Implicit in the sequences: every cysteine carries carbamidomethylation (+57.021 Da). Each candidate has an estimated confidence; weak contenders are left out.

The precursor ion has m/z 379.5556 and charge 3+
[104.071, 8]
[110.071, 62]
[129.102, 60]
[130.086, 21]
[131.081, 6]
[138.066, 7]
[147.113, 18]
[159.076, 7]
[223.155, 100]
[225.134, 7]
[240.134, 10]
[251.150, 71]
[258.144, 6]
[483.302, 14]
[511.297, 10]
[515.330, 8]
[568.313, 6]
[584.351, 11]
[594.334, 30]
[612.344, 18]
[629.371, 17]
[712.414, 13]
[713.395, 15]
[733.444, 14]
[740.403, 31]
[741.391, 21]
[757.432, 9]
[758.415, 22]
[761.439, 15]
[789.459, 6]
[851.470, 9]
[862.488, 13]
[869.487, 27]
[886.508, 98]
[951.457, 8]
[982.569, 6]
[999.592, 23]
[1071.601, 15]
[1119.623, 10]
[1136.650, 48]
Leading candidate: HLPSRGITQK (99%)
Mods: none
Molecular formula: C49H85N17O14
Calculated mass: 1135.6462 Da
Explained intensity: 68%
Source protein: Nuclear pore complex protein Nup205 (NUP205, Q92621)
Protein positions: 583-592
Protein's organism: Homo sapiens
Marked peaks: 223.155: a2, 886.508: y8, 251.150: b2, 110.071: Imm-H, 129.102: y1-H2O, 1136.650: precursor, 869.487: y8-NH3, 999.592: y9, 130.086: y1-NH3, 147.113: y1, 612.344: internal-PSRGIT, 761.439: b7, 733.444: a7, 862.488: b8, 511.297: internal-PSRGI, 258.144: y2-NH3, 789.459: y7, 982.569: y9-NH3

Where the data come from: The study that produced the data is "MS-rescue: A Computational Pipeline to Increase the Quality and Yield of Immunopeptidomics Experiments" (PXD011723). The origin of the sample is Homo sapiens. Conditions of this sample: strain: Jurkat; material: cells; health: T-cell acute lymphoblastic leukemia; treatment: lysis with Triton X-100; dose: 0.113% (w/v); detergent concentration: high relative to critical micelle concentration; extract: HLA class I immunoprecipitation (W6/32); fraction: pooled even fractions. No enzymatic digestion preceded the measurement of these peptides. MS used: Orbitrap Fusion Lumos.